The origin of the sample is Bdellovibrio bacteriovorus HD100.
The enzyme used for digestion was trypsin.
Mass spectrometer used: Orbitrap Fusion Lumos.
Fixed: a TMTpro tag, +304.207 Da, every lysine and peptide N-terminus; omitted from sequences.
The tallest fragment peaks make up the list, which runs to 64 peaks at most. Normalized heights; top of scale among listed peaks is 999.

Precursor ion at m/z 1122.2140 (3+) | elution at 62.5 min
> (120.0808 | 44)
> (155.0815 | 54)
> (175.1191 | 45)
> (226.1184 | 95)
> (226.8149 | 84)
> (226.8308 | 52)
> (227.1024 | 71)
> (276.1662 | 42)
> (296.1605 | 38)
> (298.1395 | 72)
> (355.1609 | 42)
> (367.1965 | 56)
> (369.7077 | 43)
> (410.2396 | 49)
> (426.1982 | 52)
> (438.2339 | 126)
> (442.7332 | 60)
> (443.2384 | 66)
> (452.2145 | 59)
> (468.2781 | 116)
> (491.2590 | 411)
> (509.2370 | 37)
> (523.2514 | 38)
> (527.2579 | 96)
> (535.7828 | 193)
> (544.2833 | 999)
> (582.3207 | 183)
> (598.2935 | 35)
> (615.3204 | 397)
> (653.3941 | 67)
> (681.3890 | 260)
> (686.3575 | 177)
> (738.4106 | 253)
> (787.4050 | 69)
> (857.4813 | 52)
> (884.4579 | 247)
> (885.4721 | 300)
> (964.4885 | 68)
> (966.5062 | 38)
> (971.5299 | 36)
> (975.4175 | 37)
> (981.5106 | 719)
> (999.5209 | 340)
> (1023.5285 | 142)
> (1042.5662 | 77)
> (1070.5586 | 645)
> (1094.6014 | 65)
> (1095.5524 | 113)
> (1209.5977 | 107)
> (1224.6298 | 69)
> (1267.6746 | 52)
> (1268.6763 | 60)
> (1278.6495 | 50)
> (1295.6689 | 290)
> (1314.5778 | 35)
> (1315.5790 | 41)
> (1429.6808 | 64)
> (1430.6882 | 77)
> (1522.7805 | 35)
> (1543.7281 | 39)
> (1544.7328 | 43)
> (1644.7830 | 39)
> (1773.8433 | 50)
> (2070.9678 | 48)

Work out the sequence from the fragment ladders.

A neutral mass of 3363.620 Da follows from the precursor at m/z 1122.2140 with charge 3+.

Reading the y ions from the C-terminus, with water plus a proton (19.018) as the start:
y1 175.1191: +156.1013 = R
y2 276.1662: +101.0471 = T
y? 544.2833: +268.1171 = a gap, perhaps H + M
y? 615.3204: +71.0371 = A
y? 686.3575: +71.0371 = A
y? 787.4050: +101.0475 = T
y? 884.4579: +97.0529 = P
y? 981.5106: +97.0527 = P
y? 1095.5524: +114.0418 = N
y? 1209.5977: +114.0453 = N
y? 1429.6808: +220.0831 = a gap, perhaps G + Y
y? 1543.7281: +114.0473 = N
y? 1644.7830: +101.0549 = T
Subtract the last y ion from the whole peptide (MH+): 1719.84 = a stretch that the mass alone does not identify

We read the b series from the N-terminus, starting from a proton (1.007):
b1 468.2781: +467.2708 = Y with the terminal +304.21
b2 582.3207: +114.0426 = N
b3 681.3890: +99.0683 = V
b4 738.4106: +57.0216 = G
b5 885.4721: +147.0615 = F
b6 999.5209: +114.0488 = N
b7 1070.5586: +71.0377 = A
b9 1224.6298: +154.0712 = a gap, perhaps G + P
b10 1295.6689: +71.0391 = A

b 1295.6689 plus y 1644.7830 differs from the neutral mass plus two protons by 425.18 = a stretch that the mass alone does not identify

Putting the steps together: YNVGFNA{154.0712}A{425.18}TN{220.0831}NNPPTAA{268.1171}TR. This is not a full sequence.

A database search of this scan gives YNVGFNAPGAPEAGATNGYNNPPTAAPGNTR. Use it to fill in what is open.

Gap 154.0712 -> PG (154.074)
Gap 425.18 -> PEAGA (425.191)
Gap 220.0831 -> GY (220.085)
Gap 268.1171 -> PGN (268.117)
The whole peptide comes to 3363.619 Da, against 3363.620 measured.

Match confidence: 99%
What each peak is: y1 = 175.1191, y2 = 276.1662, y5 = 544.2833, y6 = 615.3204, y7 = 686.3575, y8 = 787.4050, y9 = 884.4579, y9²⁺ = 442.7332, y10 = 981.5106, y10²⁺ = 491.2590, y11 = 1095.5524, y12 = 1209.5977, y14 = 1429.6808, y15 = 1543.7281, y16 = 1644.7830, b1 = 468.2781, b2 = 582.3207, b3 = 681.3890, b4 = 738.4106, b5 = 885.4721, b6 = 999.5209, b7 = 1070.5586, b9 = 1224.6298, b10 = 1295.6689, y5-NH3 = 527.2579, y6-NH3 = 598.2935, y10-NH3 = 964.4885, b10-NH3 = 1278.6495, a3 = 653.3941, a5 = 857.4813, a6 = 971.5299, a7 = 1042.5662, a10 = 1267.6746, PG internal = 155.0815, APG internal = 226.1184, PE internal = 227.1024, PPT internal = 296.1605, APE internal = 298.1395, GAPE internal = 355.1609, PPTA internal = 367.1965, PEAGA internal = 426.1982, PPTAA internal = 438.2339, PGAPE internal = 452.2145, PGAPEA internal = 523.2514, immonium F = 120.0808, y9²⁺ 13C = 443.2384, a10 13C = 1268.6763, y14 13C = 1430.6882, y15 13C = 1544.7328